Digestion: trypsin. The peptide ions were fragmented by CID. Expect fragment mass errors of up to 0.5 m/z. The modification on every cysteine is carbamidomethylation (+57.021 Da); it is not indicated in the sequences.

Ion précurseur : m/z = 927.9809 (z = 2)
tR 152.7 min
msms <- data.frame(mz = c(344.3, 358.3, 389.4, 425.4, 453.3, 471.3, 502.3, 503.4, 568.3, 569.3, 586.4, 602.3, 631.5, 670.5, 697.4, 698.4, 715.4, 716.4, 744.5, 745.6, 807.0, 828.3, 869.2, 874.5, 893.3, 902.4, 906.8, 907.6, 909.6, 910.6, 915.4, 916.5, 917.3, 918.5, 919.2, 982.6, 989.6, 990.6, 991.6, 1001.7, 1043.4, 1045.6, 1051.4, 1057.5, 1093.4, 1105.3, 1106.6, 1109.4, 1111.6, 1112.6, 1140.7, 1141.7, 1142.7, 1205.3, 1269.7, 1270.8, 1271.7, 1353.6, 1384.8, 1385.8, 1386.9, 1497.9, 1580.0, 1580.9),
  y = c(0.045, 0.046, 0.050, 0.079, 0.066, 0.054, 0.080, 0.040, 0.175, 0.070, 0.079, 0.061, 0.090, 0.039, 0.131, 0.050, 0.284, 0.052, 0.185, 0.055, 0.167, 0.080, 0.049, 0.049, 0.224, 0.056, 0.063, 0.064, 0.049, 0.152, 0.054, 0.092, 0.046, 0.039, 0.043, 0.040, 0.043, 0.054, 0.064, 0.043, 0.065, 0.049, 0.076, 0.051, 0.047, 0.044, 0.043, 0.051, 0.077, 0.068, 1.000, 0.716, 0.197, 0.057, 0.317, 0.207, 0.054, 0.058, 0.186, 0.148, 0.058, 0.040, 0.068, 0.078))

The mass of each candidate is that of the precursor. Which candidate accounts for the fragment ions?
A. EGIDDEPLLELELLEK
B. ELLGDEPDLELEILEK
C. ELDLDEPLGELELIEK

Candidate C.

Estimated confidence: firm, 99%
Annotated peaks: b3 at 358.3, y3 at 389.4, b4-18 at 453.3, b4 at 471.3, y4 at 502.3, b5-18 at 568.3, b5 at 586.4, y5 at 631.5, b6-18 at 697.4, b6-18 isotope at 698.4, b6 at 715.4, b6 isotope at 716.4, y6 at 744.5, y6 isotope at 745.6, y14^2+ at 807.0, b8-18 at 907.6, p-18^2+ at 919.2, b9 at 982.6, b10 at 1111.6, b10 isotope at 1112.6, y10 at 1140.7, y10 isotope at 1141.7, y11 at 1269.7, y11 isotope at 1270.8, b12 at 1353.6, y12 at 1384.8, y12 isotope at 1385.8, y13 at 1497.9, b14 at 1580.0, b14 isotope at 1580.9